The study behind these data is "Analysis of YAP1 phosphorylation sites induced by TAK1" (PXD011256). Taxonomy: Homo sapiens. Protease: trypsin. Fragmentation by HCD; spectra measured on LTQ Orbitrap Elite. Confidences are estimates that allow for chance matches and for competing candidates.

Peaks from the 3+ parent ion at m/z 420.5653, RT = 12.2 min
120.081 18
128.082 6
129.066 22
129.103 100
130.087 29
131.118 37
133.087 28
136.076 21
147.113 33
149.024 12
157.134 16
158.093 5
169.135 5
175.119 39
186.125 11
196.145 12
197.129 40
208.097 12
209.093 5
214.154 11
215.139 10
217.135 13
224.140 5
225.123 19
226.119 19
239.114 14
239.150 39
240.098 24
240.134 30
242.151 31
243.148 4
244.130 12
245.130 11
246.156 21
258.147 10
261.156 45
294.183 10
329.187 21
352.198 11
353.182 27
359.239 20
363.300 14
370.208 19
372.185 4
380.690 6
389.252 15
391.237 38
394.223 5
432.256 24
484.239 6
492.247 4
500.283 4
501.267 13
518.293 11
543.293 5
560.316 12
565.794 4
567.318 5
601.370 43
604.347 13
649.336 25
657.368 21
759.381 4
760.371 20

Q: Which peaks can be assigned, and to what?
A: y1 +R (175.119), y2 +A (246.156), y3 +I (359.239), b2 +GA (129.066), b3 +L (242.151), b4 +Q (370.208), y1-NH3 (158.093), y7-H2O (759.381), y7-NH3 (760.371), y7-NH3^2 (380.690), y9-NH3^2 (501.267), b3-H2O (224.140), b4-H2O (352.198), b4-NH3 (353.182), a3 (214.154)

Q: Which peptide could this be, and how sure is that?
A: GALQLGM[+15.9949]VDIAR
Estimated probability: 99%

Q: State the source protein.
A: Probable E3 ubiquitin-protein ligase HECTD4 (HECTD4, Q9Y4D8), residues 2284 to 2295.

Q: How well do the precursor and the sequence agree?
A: The calculated m/z is 420.5641, so the error is +2.9 ppm.

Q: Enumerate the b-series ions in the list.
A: b2, b3 and b4.